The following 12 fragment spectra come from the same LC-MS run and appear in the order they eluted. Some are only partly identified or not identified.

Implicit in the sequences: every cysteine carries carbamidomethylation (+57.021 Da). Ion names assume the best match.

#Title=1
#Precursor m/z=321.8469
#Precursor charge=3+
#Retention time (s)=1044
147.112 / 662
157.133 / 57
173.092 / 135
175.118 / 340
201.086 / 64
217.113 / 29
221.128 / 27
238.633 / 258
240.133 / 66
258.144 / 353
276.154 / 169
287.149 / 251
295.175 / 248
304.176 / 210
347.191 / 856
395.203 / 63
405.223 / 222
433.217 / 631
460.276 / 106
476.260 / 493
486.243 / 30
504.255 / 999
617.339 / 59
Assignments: 147.112 [y1], 276.154 [y2], 347.191 [y3], 460.276 [y4], 304.176 [b2], 433.217 [b3], 217.113 [b3++], 504.255 [b4], 617.339 [b5], 258.144 [y2-H2O], 287.149 [b2-NH3], 486.243 [b4-H2O], 405.223 [a3], 476.260 [a4], 173.092 [int Q[Deamidated]A-CO], 201.086 [int Q[Deamidated]A]
Assignment: FRQ[Deamidated]ALAEK, probability 99%
Precursor mass error: +0.4 ppm

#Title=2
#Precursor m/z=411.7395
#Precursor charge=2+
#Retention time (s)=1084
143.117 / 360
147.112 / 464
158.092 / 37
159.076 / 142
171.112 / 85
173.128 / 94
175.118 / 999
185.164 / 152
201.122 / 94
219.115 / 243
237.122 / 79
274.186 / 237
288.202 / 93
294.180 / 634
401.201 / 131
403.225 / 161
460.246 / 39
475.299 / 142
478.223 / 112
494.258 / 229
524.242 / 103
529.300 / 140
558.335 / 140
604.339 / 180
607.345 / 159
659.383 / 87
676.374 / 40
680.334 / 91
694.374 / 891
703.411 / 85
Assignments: 147.112 [y1], 294.180 [y2], 494.258 [y4], 607.345 [y5], 694.374 [y6], 529.300 [b5], 403.225 [p-NH3++], 173.128 [int SI-CO], 201.122 [int SI], 401.201 [int SIAQ[Deamidated]]
Assignment: KSIAQ[Deamidated]FK, probability 75% / KSLEFAK, probability 20%
Different peptides fit this precursor.

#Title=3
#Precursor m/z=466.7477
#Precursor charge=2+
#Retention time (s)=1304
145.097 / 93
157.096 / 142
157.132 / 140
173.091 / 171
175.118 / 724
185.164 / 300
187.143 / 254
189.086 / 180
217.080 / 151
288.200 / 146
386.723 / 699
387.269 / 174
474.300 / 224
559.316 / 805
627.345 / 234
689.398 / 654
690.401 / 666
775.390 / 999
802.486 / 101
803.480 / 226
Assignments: 175.118 [y1], 288.200 [y2], 387.269 [y3], 559.316 [y5], 775.390 [y7], 157.096 [b2], 189.086 [int SE-CO], 217.080 [int SE]
Assignment: GVSEGDVIR picked at isotope +1, probability 99%

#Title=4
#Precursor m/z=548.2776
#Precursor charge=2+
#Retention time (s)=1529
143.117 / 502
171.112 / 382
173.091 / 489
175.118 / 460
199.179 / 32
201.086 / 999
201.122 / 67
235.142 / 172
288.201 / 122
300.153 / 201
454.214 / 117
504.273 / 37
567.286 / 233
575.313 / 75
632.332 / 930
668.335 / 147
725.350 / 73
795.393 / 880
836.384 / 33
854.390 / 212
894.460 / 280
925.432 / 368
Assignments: 175.118 [y1], 504.273 [y4], 575.313 [y5], 632.332 [y6], 795.393 [y7], 894.460 [y8], 201.086 [b2], 300.153 [b3], 173.091 [a2], 201.122 [int IS]
Assignment: AEVYGAEISR picked at isotope +1, probability 99%

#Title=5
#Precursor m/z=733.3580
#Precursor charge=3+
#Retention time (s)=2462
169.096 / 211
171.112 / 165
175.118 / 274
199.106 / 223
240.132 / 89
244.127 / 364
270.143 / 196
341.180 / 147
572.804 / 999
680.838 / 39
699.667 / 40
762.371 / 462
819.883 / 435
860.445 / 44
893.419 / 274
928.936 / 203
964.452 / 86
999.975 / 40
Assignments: 175.118 [y1], 572.804 [y11++], 680.838 [y13++], 762.371 [y14++], 819.883 [y15++], 893.419 [y16++], 928.936 [y17++], 964.452 [y18++], 999.975 [y19++], 199.106 [b2], 270.143 [b3], 341.180 [b4], 171.112 [a2], 169.096 [int PA], 240.132 [int PAA]
Assignment: TPAAAFDYTDGAAEGEVSLRR picked at isotope +1, probability 90%

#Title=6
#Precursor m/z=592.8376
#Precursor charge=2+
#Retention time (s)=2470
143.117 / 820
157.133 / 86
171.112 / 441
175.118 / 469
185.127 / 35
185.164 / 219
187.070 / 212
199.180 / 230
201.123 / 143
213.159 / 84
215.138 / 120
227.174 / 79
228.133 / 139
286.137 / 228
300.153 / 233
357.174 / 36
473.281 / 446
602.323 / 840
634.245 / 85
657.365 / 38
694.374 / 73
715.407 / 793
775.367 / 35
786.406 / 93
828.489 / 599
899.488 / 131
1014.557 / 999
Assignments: 175.118 [y1], 473.281 [y4], 602.323 [y5], 715.407 [y6], 828.489 [y7], 1014.557 [y9], 171.112 [b2], 228.133 [b3], 357.174 [b4], 694.374 [b7-H2O], 143.117 [a2], 187.070 [int GE], 199.180 [int LI-CO], 227.174 [int LI], 286.137 [int VGE], 300.153 [int GEL]
Assignment: AVGELIQ[Deamidated]AQVR, probability 98%
Precursor mass error: +3.8 ppm

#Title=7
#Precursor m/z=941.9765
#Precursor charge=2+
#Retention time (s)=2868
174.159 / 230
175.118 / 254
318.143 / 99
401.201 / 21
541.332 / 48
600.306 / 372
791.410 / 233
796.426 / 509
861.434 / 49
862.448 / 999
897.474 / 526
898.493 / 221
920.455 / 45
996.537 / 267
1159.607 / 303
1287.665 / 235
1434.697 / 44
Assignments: 175.118 [y1], 600.306 [y5], 796.426 [y7], 897.474 [y8], 996.537 [y9], 1159.607 [y10], 1287.665 [y12], 1434.697 [y13], 318.143 [b3-H2O]
Assignment: FSTLM[Oxidation]GAYVTPVPAQQ[Deamidated]R, probability 55% / FSTLM[Oxidation]GAYVTPVPAQ[Deamidated]QR, probability 40%
These differ only in where the modification sits.

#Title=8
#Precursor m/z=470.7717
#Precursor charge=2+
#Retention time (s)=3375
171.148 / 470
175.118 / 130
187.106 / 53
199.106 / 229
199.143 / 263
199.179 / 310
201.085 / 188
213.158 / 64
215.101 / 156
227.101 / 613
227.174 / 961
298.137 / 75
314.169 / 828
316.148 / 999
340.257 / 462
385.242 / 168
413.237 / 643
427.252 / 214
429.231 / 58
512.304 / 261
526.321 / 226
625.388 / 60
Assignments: 316.148 [y3], 429.231 [y4], 199.143 [b2], 314.169 [b3], 413.237 [b4], 512.304 [b5], 625.388 [b6], 201.085 [y2-H2O], 298.137 [y3-H2O], 171.148 [a2], 385.242 [a4], 187.106 [int VN[Deamidated]-CO], 199.106 [int PE-CO], 213.158 [int VL], 215.101 [int VN[Deamidated]], 227.101 [int PE], 427.252 [int N[Deamidated]VVL]
Assignment: VVN[Deamidated]VVLPEA, probability 99%
Precursor mass error: +1.2 ppm

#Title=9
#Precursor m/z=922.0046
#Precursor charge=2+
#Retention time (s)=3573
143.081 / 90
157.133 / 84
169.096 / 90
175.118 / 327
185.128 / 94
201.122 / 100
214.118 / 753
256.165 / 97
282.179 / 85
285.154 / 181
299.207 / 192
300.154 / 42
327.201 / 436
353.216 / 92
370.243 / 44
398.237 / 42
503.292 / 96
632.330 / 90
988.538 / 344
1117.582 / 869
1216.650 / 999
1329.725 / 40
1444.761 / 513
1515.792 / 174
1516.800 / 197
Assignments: 175.118 [y1], 1216.650 [y12], 1444.761 [y14], 1515.792 [y15], 327.201 [b4], 398.237 [b5], 299.207 [a4], 370.243 [a5], 143.081 [int AA], 214.118 [int NV], 285.154 [int ANV], 300.154 [int AVE], 1516.800 [y15 iso1]
Assignment: GLVGAVEAADAMVKAANVR picked at isotope +1, probability 60%

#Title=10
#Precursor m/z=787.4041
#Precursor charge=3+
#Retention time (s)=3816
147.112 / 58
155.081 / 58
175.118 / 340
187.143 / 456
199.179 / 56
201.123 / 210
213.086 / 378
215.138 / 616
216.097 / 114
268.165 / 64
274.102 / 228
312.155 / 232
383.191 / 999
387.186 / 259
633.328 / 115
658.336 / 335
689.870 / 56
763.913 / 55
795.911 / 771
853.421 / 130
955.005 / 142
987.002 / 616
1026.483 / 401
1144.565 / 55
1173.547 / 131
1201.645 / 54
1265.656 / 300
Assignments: 147.112 [y1], 1265.656 [y10], 633.328 [y10++], 689.870 [y11++], 795.911 [y13++], 853.421 [y14++], 987.002 [y17++], 215.138 [b2], 387.186 [b4], 1201.645 [y10-CH4SO], 763.913 [y13-CH4SO++], 955.005 [y17-CH4SO++], 187.143 [a2], 155.081 [int PG], 213.086 [int DP], 268.165 [int PGI], 274.102 [int TGD], 383.191 [int DPGI]
Assignment: ITGDPGIDPDIPM[Oxidation]ELRVEFTK picked at isotope +1, probability 85% / ITGDPGIDPDIP[Oxidation]MELRVEFTK picked at isotope +1, probability 5%
These differ only in where the modification sits.

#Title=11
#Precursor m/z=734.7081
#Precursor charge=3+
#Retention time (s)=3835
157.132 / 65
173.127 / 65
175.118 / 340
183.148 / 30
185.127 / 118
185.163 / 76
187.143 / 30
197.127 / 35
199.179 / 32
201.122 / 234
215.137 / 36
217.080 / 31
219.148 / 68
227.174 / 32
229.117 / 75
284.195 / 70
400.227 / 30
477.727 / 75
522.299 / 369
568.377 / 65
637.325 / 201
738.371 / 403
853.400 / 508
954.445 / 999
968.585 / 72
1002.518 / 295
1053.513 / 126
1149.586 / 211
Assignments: 175.118 [y1], 522.299 [y4], 637.325 [y5], 738.371 [y6], 853.400 [y7], 954.445 [y8], 477.727 [y8++], 1053.513 [y9], 568.377 [b5], 1002.518 [b9], 1149.586 [b10], 157.132 [int LA-CO], 173.127 [int VT-CO], 185.127 [int LA], 201.122 [int VT], 217.080 [int TN[Deamidated]]
Assignment: KVQLVGDDFFVTN[Deamidated]TDYLAR, probability 99%
Precursor mass error: +0.9 ppm

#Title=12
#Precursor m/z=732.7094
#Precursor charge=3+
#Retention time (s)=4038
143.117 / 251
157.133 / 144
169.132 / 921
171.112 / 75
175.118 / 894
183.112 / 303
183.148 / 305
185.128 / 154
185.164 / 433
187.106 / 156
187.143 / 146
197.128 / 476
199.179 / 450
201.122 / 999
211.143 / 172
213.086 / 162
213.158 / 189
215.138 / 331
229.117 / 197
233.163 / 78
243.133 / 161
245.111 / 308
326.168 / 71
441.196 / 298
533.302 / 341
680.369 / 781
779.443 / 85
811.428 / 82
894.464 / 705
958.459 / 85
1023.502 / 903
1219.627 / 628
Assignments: 175.118 [y1], 533.302 [y5], 680.369 [y6], 779.443 [y7], 894.464 [y8], 1023.502 [y9], 213.086 [b2-H2O]
Assignment: ETDKPFLMPIEDVFSITGR picked at isotope +1, probability 90%

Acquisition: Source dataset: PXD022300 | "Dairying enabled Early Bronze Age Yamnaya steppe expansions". Ancient dental calculus from individuals of the western Eurasian steppe, from the Eneolithic to the Late Bronze Age, was analysed by shotgun palaeoproteomics. The aim was to detect dietary milk proteins and their animal source, and to test whether dairying began at the start of the Early Bronze Age. Each run is one individual's calculus extract. Conditions of this sample: organism: Homo sapiens; material: dental calculus (ancient). Digest: trypsin. Instrument for these spectra: Q Exactive HF.